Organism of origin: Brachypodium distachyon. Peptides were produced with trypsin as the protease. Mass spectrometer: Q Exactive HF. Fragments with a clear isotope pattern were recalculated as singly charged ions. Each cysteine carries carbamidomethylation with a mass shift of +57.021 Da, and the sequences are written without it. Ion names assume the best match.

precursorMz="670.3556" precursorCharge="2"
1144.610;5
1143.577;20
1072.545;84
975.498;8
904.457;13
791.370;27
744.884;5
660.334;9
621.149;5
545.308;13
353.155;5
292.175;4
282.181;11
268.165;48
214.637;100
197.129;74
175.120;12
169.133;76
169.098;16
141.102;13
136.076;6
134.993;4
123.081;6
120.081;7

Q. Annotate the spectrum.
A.
175.120 y1
545.308 y5
660.334 y6
791.370 y7
904.457 y8
975.498 y9
1072.545 y10
1143.577 y11
197.129 b2
268.165 b3
169.133 a2
141.102 int. AP-CO
169.098 int. AP
282.181 int. PAL

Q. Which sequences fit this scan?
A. PVAPALMDAAVER, 99%

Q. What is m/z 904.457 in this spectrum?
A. Assignment for m/z 904.457: y8, i.e. the last 8 residues (LMDAAVER), charge 1+.

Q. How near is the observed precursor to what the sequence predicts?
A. +0.1 ppm, based on a calculated m/z of 670.3556.

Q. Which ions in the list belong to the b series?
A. b2 and b3.